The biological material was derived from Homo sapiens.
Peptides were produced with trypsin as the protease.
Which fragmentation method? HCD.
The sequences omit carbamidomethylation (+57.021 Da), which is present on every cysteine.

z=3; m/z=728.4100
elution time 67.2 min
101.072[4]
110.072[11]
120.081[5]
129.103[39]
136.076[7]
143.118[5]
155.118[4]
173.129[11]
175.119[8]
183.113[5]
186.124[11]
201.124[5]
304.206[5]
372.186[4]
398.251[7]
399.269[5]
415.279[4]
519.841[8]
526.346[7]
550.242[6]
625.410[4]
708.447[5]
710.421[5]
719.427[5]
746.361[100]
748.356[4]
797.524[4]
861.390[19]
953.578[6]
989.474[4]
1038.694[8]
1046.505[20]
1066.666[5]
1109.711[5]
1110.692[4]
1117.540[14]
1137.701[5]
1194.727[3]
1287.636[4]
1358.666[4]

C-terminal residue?
Arginine, R.

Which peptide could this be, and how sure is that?
1. RAGIKVTVAGLAGKDPVQCSR (secure, 99%)

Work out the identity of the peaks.
175.119,y1
550.242,y4
746.361,y6
861.390,y7
989.474,y8
1046.505,y9
1117.540,y10
1287.636,y12
1358.666,y13
398.251,b4
526.346,b5
625.410,b6
953.578,b10
1066.666,b11
1137.701,b12
1194.727,b13
719.427,b15(2+)
304.206,b6-18(2+)
708.447,b7-18
710.421,b15-18(2+)
1109.711,a12
173.129,internal VT-28
183.113,internal VT-18
186.124,internal GK
201.124,internal VT
372.186,internal AGKD
101.072,imm Q

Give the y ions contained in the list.
y1, y4, y6, y7, y8, y9, y10, y12 and y13.

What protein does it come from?
Parkinson disease protein 7 (PARK7, Q99497), residues 28 to 48.